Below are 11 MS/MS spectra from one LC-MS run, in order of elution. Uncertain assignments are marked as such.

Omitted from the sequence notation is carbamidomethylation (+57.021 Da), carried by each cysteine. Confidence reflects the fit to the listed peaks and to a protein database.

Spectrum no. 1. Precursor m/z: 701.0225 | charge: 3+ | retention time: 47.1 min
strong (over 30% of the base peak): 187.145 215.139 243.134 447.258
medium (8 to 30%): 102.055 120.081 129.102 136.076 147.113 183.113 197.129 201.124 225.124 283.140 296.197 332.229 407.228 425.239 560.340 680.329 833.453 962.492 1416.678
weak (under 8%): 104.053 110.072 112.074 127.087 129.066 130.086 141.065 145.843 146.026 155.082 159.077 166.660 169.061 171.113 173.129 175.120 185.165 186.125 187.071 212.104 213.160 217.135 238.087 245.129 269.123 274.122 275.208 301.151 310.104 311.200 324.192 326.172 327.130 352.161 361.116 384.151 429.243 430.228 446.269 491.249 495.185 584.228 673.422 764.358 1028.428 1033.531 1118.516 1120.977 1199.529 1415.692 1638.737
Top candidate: ELVTLEGPNDAECIIN[Deamidated]GKK (confidence 98%)
Modified residues: deamidation on N16
Molecular formula: C89H149N23O33S
Fragment matches: [(147.113, "y1"), (275.208, "y2"), (332.229, "y3"), (447.258, "y4"), (560.340, "y5"), (673.422, "y6"), (833.453, "y7"), (962.492, "y8"), (1033.531, "y9"), (680.329, "y12++"), (1416.678, "y13"), (243.134, "b2"), (129.102, "y1-H2O"), (130.086, "y1-NH3"), (429.243, "y4-H2O"), (430.228, "y4-NH3"), (764.358, "y14-H2O++"), (225.124, "b2-H2O"), (324.192, "b3-H2O"), (425.239, "b4-H2O"), (102.055, "a1"), (215.139, "a2"), (127.087, "int. GP-CO"), (155.082, "int. GP"), (159.077, "int. EG-CO"), (169.061, "int. EG-H2O"), (173.129, "int. VT-CO"), (183.113, "int. VT-H2O"), (185.165, "int. LV-CO"), (186.125, "int. GK"), (187.071, "int. EG"), (201.124, "int. VT"), (212.104, "int. PN"), (213.160, "int. LV"), (269.123, "int. GPN"), (274.122, "int. CI"), (301.151, "int. N[Deamidated]GK"), (327.130, "int. PND"), (361.116, "int. AEC"), (384.151, "int. GPND")]

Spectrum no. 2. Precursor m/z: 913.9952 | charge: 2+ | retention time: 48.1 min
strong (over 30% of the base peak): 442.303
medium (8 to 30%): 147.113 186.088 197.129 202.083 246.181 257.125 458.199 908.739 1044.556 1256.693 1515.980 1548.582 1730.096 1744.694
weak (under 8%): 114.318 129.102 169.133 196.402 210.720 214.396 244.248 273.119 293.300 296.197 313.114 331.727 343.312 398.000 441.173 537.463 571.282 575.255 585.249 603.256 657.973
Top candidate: SNAGQIVITCGGGGIPVVK (confidence 90%)
Modified residues: only the fixed ones
Molecular formula: C78H135N23O25S
Fragment matches: [(147.113, "y1"), (246.181, "y2"), (442.303, "y4"), (1044.556, "y11"), (1256.693, "y13"), (202.083, "b2"), (273.119, "b3"), (458.199, "b5"), (571.282, "b6"), (129.102, "y1-H2O"), (313.114, "b4-NH3"), (441.173, "b5-NH3"), (169.133, "int. PV-CO"), (186.088, "int. NA"), (197.129, "int. PV"), (257.125, "int. AGQ"), (296.197, "int. PVV")]

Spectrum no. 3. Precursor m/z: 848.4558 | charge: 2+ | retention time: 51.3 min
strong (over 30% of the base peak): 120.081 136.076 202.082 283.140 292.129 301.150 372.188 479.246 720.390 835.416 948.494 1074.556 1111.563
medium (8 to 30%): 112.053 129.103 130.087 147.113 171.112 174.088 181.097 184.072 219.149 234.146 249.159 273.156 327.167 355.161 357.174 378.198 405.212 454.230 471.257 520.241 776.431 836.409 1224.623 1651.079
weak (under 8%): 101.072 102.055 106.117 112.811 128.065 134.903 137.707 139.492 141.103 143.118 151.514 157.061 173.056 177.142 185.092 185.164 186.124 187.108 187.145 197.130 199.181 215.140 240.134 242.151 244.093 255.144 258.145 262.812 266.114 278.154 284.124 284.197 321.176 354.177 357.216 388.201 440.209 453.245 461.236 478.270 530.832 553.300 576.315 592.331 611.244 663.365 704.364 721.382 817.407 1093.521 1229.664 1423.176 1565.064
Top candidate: NSVAVIYLN[Deamidated]GAITGSSK picked at isotope +1 (confidence 90%)
Modified residues: deamidation on N9
Molecular formula: C74H123N19O26
Fragment matches: [(147.113, "y1"), (234.146, "y2"), (321.176, "y3"), (378.198, "y4"), (479.246, "y5"), (592.331, "y6"), (663.365, "y7"), (720.390, "y8"), (835.416, "y9"), (948.494, "y10"), (1111.563, "y11"), (202.082, "b2"), (301.150, "b3"), (372.188, "b4"), (471.257, "b5"), (129.103, "y1-H2O"), (130.087, "y1-NH3"), (461.236, "y5-H2O"), (817.407, "y9-H2O"), (184.072, "b2-H2O"), (283.140, "b3-H2O"), (284.124, "b3-NH3"), (354.177, "b4-H2O"), (355.161, "b4-NH3"), (453.245, "b5-H2O"), (454.230, "b5-NH3"), (174.088, "a2"), (273.156, "a3"), (143.118, "int. VA-CO"), (171.112, "int. VA"), (173.056, "int. N[Deamidated]G"), (187.108, "int. SV"), (187.145, "int. IT-CO"), (197.130, "int. IT-H2O"), (215.140, "int. IT"), (240.134, "int. SVA-H2O"), (242.151, "int. GAI"), (244.093, "int. N[Deamidated]GA"), (258.145, "int. SVA"), (284.197, "int. AVI"), (357.174, "int. LN[Deamidated]GA"), (357.216, "int. SVAV"), (136.076, "Imm-Y")]

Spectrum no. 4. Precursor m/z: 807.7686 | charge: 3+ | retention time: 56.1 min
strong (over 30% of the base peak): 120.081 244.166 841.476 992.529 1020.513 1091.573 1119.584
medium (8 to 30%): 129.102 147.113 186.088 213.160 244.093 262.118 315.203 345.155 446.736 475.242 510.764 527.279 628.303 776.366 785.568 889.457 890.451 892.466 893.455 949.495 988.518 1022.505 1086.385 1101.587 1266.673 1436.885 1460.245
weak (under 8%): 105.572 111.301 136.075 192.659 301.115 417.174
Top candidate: PGQRPQIDGAVFNTVGLNELAPK (confidence 90%)
Modified residues: none
Molecular formula: C107H173N31O33
Fragment matches: [(147.113, "y1"), (244.166, "y2"), (315.203, "y3"), (841.476, "y8"), (892.466, "b8"), (446.736, "b8++"), (949.495, "b9"), (475.242, "b9++"), (1020.513, "b10"), (510.764, "b10++"), (1119.584, "b11"), (1266.673, "b12"), (129.102, "y1-H2O"), (1101.587, "b11-H2O"), (988.518, "b19-H2O++"), (992.529, "a10"), (186.088, "int. GQ"), (244.093, "int. NE"), (262.118, "int. FN"), (120.081, "Imm-F")]

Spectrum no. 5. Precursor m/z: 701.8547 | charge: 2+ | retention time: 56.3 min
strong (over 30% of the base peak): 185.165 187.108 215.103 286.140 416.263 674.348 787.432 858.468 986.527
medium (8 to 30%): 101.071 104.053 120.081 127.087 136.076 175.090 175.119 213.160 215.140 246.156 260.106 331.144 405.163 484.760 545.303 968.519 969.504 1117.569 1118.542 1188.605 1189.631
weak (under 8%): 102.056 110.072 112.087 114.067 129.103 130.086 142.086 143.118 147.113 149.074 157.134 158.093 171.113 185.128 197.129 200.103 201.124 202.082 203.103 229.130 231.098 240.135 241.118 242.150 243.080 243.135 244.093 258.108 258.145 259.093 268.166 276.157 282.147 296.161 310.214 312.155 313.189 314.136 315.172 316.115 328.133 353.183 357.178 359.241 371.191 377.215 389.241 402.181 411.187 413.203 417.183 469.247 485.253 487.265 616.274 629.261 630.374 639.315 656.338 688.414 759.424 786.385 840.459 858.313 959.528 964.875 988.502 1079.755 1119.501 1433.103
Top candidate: DVAMQAIEEGLAR (confidence 99%)
Modified residues: none
Molecular formula: C58H99N17O21S
Fragment matches: [(175.119, "y1"), (246.156, "y2"), (359.241, "y3"), (416.263, "y4"), (545.303, "y5"), (674.348, "y6"), (787.432, "y7"), (858.468, "y8"), (986.527, "y9"), (1117.569, "y10"), (1188.605, "y11"), (215.103, "b2"), (286.140, "b3"), (417.183, "b4"), (616.274, "b6"), (158.093, "y1-NH3"), (229.130, "y2-NH3"), (656.338, "y6-H2O"), (840.459, "y8-H2O"), (968.519, "y9-H2O"), (969.504, "y9-NH3"), (484.760, "y9-H2O++"), (485.253, "y9-NH3++"), (187.108, "a2"), (258.145, "a3"), (143.118, "int. VA-CO"), (157.134, "int. AI-CO"), (171.113, "int. VA"), (185.128, "int. AI"), (200.103, "int. QA"), (215.140, "int. IE-CO"), (231.098, "int. EE-CO"), (242.150, "int. GLA"), (243.135, "int. IE"), (259.093, "int. EE"), (260.106, "int. MQ"), (313.189, "int. QAI"), (316.115, "int. EEG"), (331.144, "int. AMQ"), (371.191, "int. EGLA"), (402.181, "int. AMQA"), (101.071, "Imm-Q"), (102.056, "Imm-E"), (104.053, "Imm-M"), (112.087, "Imm-R-NH3")]

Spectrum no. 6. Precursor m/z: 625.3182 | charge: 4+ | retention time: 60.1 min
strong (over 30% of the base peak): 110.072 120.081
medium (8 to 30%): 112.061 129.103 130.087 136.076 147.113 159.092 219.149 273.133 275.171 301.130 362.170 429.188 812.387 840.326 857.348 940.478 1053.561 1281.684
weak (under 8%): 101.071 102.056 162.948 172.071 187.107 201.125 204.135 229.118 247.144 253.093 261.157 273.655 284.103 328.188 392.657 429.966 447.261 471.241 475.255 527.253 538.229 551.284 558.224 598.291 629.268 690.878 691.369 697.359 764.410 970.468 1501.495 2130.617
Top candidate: YHQEANGGIFVDIIKDVAHDAGK picked at isotope +1 (confidence 98%)
Modified residues: none
Molecular formula: C111H169N31O35
Fragment matches: [(147.113, "y1"), (204.135, "y2"), (275.171, "y3"), (527.253, "y5"), (598.291, "y6"), (697.359, "y7"), (812.387, "y8"), (940.478, "y9"), (1053.561, "y10"), (1281.684, "y12"), (690.878, "y13++"), (764.410, "y14++"), (301.130, "b2"), (429.188, "b3"), (558.224, "b4"), (629.268, "b5"), (857.348, "b8"), (129.103, "y1-H2O"), (130.087, "y1-NH3"), (187.107, "y2-NH3"), (840.326, "b8-NH3"), (273.133, "a2"), (172.071, "int. NG"), (201.125, "int. DI-CO"), (219.149, "int. FV-CO"), (229.118, "int. DI"), (247.144, "int. FV"), (253.093, "int. HD"), (261.157, "int. IF"), (328.188, "int. VDI"), (362.170, "int. FVD"), (475.255, "int. IFVD"), (101.071, "Imm-Q"), (102.056, "Imm-E"), (110.072, "Imm-H"), (120.081, "Imm-F"), (136.076, "Imm-Y")]

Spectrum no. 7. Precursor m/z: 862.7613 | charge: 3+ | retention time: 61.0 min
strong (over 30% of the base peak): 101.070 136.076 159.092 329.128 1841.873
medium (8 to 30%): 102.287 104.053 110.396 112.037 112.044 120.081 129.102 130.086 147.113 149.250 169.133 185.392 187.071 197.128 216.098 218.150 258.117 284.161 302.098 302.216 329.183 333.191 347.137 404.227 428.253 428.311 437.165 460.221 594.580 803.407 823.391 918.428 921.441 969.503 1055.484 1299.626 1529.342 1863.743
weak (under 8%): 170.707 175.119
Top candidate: MSQLVSVPVSNELFHN[Deamidated]GNVEAWK (confidence 90%)
Modified residues: deamidation on N16
Molecular formula: C115H176N30O36S
Fragment matches: [(147.113, "y1"), (333.191, "y2"), (404.227, "y3"), (803.407, "y7"), (918.428, "y8"), (1055.484, "y9"), (1841.873, "y16"), (921.441, "y16++"), (347.137, "b3"), (460.221, "b4"), (129.102, "y1-H2O"), (130.086, "y1-NH3"), (329.128, "b3-H2O"), (169.133, "int. VP-CO"), (197.128, "int. VP"), (216.098, "int. SQ"), (284.161, "int. SVP"), (329.183, "int. SQL"), (101.070, "Imm-Q"), (104.053, "Imm-M"), (120.081, "Imm-F"), (159.092, "Imm-W")]

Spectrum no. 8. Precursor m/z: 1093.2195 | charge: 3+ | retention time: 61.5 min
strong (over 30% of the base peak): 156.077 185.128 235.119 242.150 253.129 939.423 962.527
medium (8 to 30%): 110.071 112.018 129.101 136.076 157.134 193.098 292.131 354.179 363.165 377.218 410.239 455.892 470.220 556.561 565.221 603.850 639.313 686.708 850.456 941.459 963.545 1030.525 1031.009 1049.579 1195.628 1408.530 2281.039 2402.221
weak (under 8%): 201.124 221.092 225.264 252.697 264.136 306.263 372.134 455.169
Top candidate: IAGYASDVLSIEPPSKDNPLLSAPNCTITPH (confidence 60%)
Fragment matches: [(156.077, "y1"), (253.129, "y2"), (354.179, "y3"), (939.423, "y8"), (470.220, "y8++"), (185.128, "b2"), (242.150, "b3"), (235.119, "y2-H2O"), (157.134, "a2"), (193.098, "int. GY-CO"), (201.124, "int. LS"), (221.092, "int. GY"), (292.131, "int. AGY"), (363.165, "int. AGYA"), (372.134, "int. PNC"), (410.239, "int. PPSK"), (639.313, "int. PPSKDN"), (110.071, "Imm-H"), (136.076, "Imm-Y")]

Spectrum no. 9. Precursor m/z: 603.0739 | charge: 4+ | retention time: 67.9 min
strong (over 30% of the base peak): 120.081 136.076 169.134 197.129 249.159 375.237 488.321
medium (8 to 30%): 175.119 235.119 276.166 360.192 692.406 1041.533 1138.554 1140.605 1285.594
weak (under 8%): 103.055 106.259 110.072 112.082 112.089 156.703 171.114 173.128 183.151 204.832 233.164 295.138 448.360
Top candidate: LYPVYPTSLPHVSFDGFLVTR picked at isotope +1 (confidence 90%)
Modified residues: none
Molecular formula: C116H170N26O30
Fragment matches: [(175.119, "y1"), (276.166, "y2"), (375.237, "y3"), (488.321, "y4"), (692.406, "y6"), (1041.533, "y9"), (1140.605, "y10"), (249.159, "a2"), (169.134, "int. PV-CO"), (197.129, "int. PV"), (235.119, "int. PH"), (360.192, "int. YPV"), (110.072, "Imm-H"), (120.081, "Imm-F"), (136.076, "Imm-Y")]

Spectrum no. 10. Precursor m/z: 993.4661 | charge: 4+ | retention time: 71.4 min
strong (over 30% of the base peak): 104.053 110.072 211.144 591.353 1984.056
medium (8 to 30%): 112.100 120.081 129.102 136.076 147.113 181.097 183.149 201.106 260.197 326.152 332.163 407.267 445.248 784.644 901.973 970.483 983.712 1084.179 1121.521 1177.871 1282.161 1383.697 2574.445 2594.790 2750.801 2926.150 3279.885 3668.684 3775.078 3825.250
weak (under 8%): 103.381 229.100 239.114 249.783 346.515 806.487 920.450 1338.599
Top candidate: MPPLVTAQTGMDVM[Oxidation]THAIEAYVSTAHDDYTDPYALK picked at isotope +2 (confidence 25%) / MPPLVTAQTGM[Oxidation]DVMTHAIEAYVSTAHDDYTDPYALK picked at isotope +2 (confidence 25%)
The site of the modification is ambiguous.
Fragment matches, taking the likeliest candidate: [(147.113, "y1"), (260.197, "y2"), (591.353, "y5"), (970.483, "y8"), (229.100, "b2"), (326.152, "b3"), (129.102, "y1-H2O"), (201.106, "a2"), (183.149, "int. PL-CO"), (211.144, "int. PL"), (239.114, "int. TH"), (332.163, "int. PYA"), (407.267, "int. PPLV"), (104.053, "Imm-M"), (110.072, "Imm-H"), (136.076, "Imm-Y")]

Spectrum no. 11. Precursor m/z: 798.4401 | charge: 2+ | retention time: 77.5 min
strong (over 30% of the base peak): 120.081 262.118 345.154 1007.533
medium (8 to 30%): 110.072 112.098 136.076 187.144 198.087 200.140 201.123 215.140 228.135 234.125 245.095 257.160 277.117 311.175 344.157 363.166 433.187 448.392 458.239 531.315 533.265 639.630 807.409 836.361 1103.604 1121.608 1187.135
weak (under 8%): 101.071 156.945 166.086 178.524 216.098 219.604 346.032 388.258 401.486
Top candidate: FNTILSLFEE[Methyl]IQK (confidence 85%)
Modified residues: methylation on E10
Molecular formula: C75H118N16O22
Fragment matches: [(388.258, "y3"), (531.315, "y4"), (807.409, "y6"), (1007.533, "y8"), (262.118, "b2"), (363.166, "b3"), (257.160, "y2-H2O"), (1103.604, "y9-NH3"), (245.095, "b2-NH3"), (345.154, "b3-H2O"), (458.239, "b4-H2O"), (234.125, "a2"), (187.144, "int. TI-CO"), (198.087, "int. NT-H2O"), (201.123, "int. LS"), (215.140, "int. TI"), (216.098, "int. NT"), (277.117, "int. FE"), (101.071, "Imm-Q"), (120.081, "Imm-F")]

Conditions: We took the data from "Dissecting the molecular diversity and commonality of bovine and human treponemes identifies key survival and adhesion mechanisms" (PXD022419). Comparative genomics of bovine digital dermatitis treponemes, human treponemes and a bovine gastrointestinal treponeme, supported by shotgun proteomics of the sequenced strains grown in routine culture. Proteomes were used to confirm expression of genes unique to bovine strains, such as the phosphate utilisation cluster and the mannuronic acid sugar pathway. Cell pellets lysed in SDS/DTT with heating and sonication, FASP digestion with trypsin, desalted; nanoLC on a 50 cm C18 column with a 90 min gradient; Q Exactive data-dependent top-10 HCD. Sample conditions: organism: Treponema pedis; material: cell pellet. Peptides were produced with trypsin as the protease. Measured on Q Exactive.